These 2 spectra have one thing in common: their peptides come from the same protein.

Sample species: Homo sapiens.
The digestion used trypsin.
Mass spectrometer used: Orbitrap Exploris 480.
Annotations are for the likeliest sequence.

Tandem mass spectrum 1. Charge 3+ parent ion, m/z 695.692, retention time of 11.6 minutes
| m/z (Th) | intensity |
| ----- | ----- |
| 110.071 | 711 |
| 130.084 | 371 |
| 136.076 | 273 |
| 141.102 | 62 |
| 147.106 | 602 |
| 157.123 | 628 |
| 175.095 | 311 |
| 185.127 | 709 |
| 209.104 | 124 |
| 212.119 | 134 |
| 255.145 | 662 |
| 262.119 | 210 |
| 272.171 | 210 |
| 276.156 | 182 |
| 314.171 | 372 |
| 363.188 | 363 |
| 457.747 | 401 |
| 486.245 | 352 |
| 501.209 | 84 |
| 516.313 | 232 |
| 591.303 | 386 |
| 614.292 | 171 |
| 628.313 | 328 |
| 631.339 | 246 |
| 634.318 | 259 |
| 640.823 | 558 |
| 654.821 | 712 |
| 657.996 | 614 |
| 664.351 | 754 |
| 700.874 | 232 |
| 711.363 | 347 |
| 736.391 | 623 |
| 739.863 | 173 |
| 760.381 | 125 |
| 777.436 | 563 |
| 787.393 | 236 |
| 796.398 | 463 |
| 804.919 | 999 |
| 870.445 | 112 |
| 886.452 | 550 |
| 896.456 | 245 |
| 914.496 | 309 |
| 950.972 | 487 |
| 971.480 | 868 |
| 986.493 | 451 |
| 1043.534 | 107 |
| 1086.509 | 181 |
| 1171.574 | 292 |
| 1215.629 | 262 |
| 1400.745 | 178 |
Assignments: immonium H (110.071), y1-17 (130.084), immonium Y (136.076), b2 (185.127), int HA (209.104), y2 (276.156), b3 (314.171), y3 (363.188), y8^2+ (457.747), int AEYH (501.209), y15^3+ (591.303), b5 (614.292), y16^3+ (634.318), b11^2+ (654.821), y17^3+ (657.996), y6 (664.351), y12^2+ (700.874), b12^2+ (711.363), y13^2+ (736.391), y7 (777.436), b14-18^2+ (796.398), y14^2+ (804.919), b7 (870.445), y15^2+ (886.452), b16-18^2+ (896.456), y8 (914.496), y16^2+ (950.972), y17^2+ (986.493), y9 (1043.534), b10 (1171.574), y11 (1215.629), y12 (1400.745)
Sequences that fit: {"LAEYHAK[+57.0215]ATEHLSTLSEK": 0.90}

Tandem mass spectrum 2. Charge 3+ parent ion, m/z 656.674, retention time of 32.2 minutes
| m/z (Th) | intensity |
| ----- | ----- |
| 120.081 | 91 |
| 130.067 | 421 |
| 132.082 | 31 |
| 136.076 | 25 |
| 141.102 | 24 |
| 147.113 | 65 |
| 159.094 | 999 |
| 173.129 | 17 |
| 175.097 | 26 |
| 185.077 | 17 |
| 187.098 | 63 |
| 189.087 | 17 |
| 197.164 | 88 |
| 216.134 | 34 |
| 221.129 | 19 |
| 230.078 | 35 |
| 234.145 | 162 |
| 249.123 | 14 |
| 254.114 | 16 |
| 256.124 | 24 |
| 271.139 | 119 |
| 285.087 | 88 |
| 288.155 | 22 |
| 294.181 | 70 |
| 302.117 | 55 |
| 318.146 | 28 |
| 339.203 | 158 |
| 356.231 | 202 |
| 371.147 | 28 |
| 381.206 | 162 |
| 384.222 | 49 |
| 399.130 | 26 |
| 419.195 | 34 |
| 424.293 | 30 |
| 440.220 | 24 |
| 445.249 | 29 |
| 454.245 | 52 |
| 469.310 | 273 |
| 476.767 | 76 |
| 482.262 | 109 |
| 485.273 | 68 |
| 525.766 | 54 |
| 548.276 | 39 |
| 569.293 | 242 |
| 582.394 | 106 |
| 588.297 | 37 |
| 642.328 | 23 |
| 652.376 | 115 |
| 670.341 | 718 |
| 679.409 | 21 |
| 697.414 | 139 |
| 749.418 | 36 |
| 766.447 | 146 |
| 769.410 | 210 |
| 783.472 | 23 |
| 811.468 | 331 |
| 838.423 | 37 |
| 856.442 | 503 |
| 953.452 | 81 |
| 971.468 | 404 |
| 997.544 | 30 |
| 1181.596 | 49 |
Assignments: immonium F (120.081), y1 (147.113), immonium W (159.094), int TS (189.087), y2-18 (216.134), int TF-28 (221.129), int DN (230.078), y2 (234.145), int TF (249.123), int SVT (288.155), b3-17 (339.203), b3 (356.231), b4 (469.310), y4 (482.262), b9-17^2+ (548.276), y5 (569.293), b5 (582.394), y6 (670.341), b6-18 (679.409), y7 (769.410), a7 (783.472), b7 (811.468), y8-18 (838.423), y8 (856.442), y9-18 (953.452), y9 (971.468), b8 (997.544), b10-18 (1181.596)
Sequences that fit: {"NLKLLDNWDSVTSTFSK": 0.99}

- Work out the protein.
  Apolipoprotein A-I (APOA1, P02647).

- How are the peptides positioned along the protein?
  NLKLLDNWDSVTSTFSK (67-83), LAEYHAKATEHLSTLSEK (213-230).

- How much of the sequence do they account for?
  They cover 35 of 267 residues (13%).